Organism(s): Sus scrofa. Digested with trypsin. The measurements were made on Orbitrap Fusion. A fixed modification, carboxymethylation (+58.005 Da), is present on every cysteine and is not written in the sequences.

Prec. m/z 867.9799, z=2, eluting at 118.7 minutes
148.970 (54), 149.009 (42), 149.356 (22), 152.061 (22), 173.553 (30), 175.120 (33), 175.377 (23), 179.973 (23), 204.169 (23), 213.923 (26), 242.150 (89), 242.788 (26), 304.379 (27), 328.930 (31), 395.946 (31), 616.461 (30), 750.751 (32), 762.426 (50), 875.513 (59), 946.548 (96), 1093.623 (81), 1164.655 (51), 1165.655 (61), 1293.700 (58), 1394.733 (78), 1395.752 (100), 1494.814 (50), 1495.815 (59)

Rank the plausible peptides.
  LQVTEAFALNVFQVR | 0.99

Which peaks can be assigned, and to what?
y(1) (175.120), b(2) (242.150), y(6) (762.426), y(7) (875.513), y(8) (946.548), y(9) (1093.623), y(10) (1164.655), y(10) M+1 (1165.655), y(11) (1293.700), y(12) (1394.733)

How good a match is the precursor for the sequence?
Referenced to the computed m/z of 867.9805, the error is -0.7 ppm.

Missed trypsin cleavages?
None were missed.

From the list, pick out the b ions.
b2.

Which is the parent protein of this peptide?
Lysosome-associated membrane glycoprotein 1 (LAMP1, A0A8D1DTS3), residues 340 to 354 (shared; other genes: 4).